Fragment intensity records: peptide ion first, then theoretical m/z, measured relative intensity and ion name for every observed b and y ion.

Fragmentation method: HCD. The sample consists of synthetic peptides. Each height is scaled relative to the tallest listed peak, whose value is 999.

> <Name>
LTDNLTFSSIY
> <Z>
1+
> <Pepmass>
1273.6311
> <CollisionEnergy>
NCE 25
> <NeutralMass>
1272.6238
m/z | INTENSITY | Ion
----- | ----- | -----
805.409 | 999 | b_7
557.293 | 793 | b_5
658.341 | 764 | b_6
892.441 | 705 | b_8
1092.557 | 617 | b_10
979.473 | 602 | b_9
444.209 | 588 | b_4
717.345 | 279 | y_6
616.298 | 147 | y_5
469.229 | 59 | y_4
215.139 | 44 | b_2
295.165 | 29 | y_2
330.166 | 29 | b_3
382.197 | 29 | y_3

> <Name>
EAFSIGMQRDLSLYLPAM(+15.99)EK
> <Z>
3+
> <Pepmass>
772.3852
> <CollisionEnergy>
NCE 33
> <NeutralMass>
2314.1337
m/z | INTENSITY | Ion
----- | ----- | -----
591.281 | 999 | y_5
884.442 | 360 | y_15 2+
201.087 | 300 | b_2
704.365 | 250 | y_6
984.500 | 170 | y_17 2+
867.428 | 160 | y_7
423.191 | 130 | y_3
276.155 | 90 | y_2
348.155 | 80 | b_3
940.984 | 70 | y_16 2+
147.113 | 60 | y_1
494.228 | 60 | y_4
1067.544 | 60 | y_9
1135.520 | 60 | b_10
296.144 | 50 | y_5 2+
435.187 | 50 | b_4
855.931 | 50 | y_14 2+
980.512 | 50 | y_8
1058.034 | 50 | y_18 2+
1335.636 | 50 | b_12
1248.604 | 40 | b_11
1448.720 | 30 | b_13
568.264 | 10 | b_10 2+
605.293 | 10 | b_6
624.806 | 10 | b_11 2+
668.322 | 10 | b_12 2+
726.382 | 10 | y_12 2+
790.411 | 10 | y_13 2+
806.395 | 10 | b_14 2+

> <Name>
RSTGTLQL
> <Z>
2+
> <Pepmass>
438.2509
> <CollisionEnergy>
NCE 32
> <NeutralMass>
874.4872
m/z | INTENSITY | Ion
----- | ----- | -----
503.257 | 999 | b_5
616.341 | 739 | b_6
744.400 | 310 | b_7
132.102 | 250 | y_1
402.210 | 70 | b_4
260.160 | 50 | y_2
244.140 | 30 | b_2
345.188 | 20 | b_3
252.132 | 10 | b_5 2+
308.674 | 10 | b_6 2+

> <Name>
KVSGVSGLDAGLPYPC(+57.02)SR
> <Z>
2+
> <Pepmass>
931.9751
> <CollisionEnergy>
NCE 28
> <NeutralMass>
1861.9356
m/z | INTENSITY | Ion
----- | ----- | -----
779.350 | 999 | y_6
519.234 | 500 | y_4
1020.493 | 450 | y_9
1084.600 | 430 | b_12
1392.658 | 420 | y_13
843.457 | 320 | b_9
1135.520 | 290 | y_10
949.456 | 270 | y_8
471.293 | 220 | b_5
1305.626 | 210 | y_12
1344.716 | 180 | b_14
914.494 | 150 | b_10
728.430 | 140 | b_8
1635.780 | 120 | y_16
558.325 | 90 | b_6
315.203 | 80 | b_3
892.435 | 80 | y_7
228.171 | 70 | b_2
818.393 | 70 | y_16 2+
971.516 | 70 | b_11
1248.604 | 70 | y_11
1548.748 | 60 | y_15
175.119 | 50 | y_1
682.298 | 50 | y_5
1491.726 | 40 | y_14
262.151 | 30 | y_2
867.928 | 30 | y_17 2+
372.224 | 20 | b_4
615.346 | 20 | b_7
1734.848 | 20 | y_17
422.182 | 10 | y_3
1181.652 | 10 | b_13

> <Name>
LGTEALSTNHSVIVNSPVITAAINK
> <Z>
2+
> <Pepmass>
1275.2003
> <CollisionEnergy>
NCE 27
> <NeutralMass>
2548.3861
m/z | INTENSITY | Ion
----- | ----- | -----
617.362 | 999 | y_6
1323.690 | 774 | b_13
1226.710 | 677 | y_12
1339.794 | 677 | y_13
261.156 | 644 | y_2
926.567 | 644 | y_9
1024.506 | 612 | b_10
1422.759 | 580 | b_14
1210.606 | 548 | b_12
1127.642 | 516 | y_11
374.240 | 451 | y_3
445.277 | 451 | y_4
1088.584 | 419 | b_22 2+
1525.895 | 419 | y_15
910.481 | 387 | b_18 2+
1013.599 | 387 | y_10
1111.538 | 387 | b_11
1623.834 | 387 | b_16
516.314 | 354 | y_5
730.446 | 354 | y_7
1039.584 | 354 | y_20 2+
967.023 | 322 | b_19 2+
983.042 | 290 | y_19 2+
585.324 | 258 | b_6
1662.954 | 226 | y_16
1933.039 | 226 | b_19
1075.102 | 193 | y_21 2+
1536.802 | 193 | b_15